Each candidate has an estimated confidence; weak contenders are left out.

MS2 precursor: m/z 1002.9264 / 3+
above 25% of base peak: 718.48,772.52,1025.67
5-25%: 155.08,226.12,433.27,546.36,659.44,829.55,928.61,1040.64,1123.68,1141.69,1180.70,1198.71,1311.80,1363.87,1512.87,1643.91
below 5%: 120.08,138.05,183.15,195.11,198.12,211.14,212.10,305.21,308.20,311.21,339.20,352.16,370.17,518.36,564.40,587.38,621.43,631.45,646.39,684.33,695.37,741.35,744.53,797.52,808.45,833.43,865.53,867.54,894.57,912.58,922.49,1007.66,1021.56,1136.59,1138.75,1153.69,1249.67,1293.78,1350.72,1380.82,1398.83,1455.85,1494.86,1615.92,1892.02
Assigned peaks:
* 155.08 = internal-GP
* 183.15 = internal-LP-28
* 195.11 = internal-PP
* 211.14 = internal-LP
* 212.10 = internal-PN
* 226.12 = internal-PGA
* 305.21 = whole tag
* 308.20 = internal-LPP
* 339.20 = internal-PGAL
* 370.17 = internal-GPNT
* 433.27 = b1
* 518.36 = a2
* 546.36 = b2
* 564.40 = y2
* 587.38 = internal-PGK(+304.21)
* 621.43 = y3
* 631.45 = a3
* 659.44 = b3
* 718.48 = y4
* 744.53 = a4
* 772.52 = b4
* 797.52 = internal-PLPGK(+304.21)
* 829.55 = b5
* 894.57 = internal-PPLPGK(+304.21)
* 928.61 = y6
* 1025.67 = y7
* 1040.64 = b7
* 1123.68 = b8-18
* 1138.75 = y8
* 1141.69 = b8
* 1180.70 = b9-18
* 1198.71 = b9
* 1293.78 = b10-18
* 1311.80 = b10
* 1363.87 = y11
* 1380.82 = b11-18
* 1398.83 = b11
* 1455.85 = b12
* 1494.86 = b13-18
* 1512.87 = b13
* 1615.92 = a14
* 1643.91 = b14
Top hit: (+304.21)-QILLGPNTGLSGGMPGALPPLPGK(+304.21)I, probability 99%
Modified residues: a TMTpro tag on the N-terminus and a TMTpro tag on K24
Formula: C125[13C]14H234N30[15N]4O36S
Intensity explained: 89%
Backbone bonds with an ion: 19 of 24
From protein: Mitochondrial import receptor subunit TOM22 homolog (Tomm22, Q75Q41)
Organism: Rattus norvegicus

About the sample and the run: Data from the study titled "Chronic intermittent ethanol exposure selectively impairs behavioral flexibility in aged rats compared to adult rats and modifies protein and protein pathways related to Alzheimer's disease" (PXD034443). Material from Rattus norvegicus was analysed. Sample conditions: material: hippocampus; time: aged (70 weeks old at start); tmt mix: ethanol gavage and water gavage rats; fraction: 22. Protein cleavage by trypsin. Mass spectrometer used: Q Exactive HF.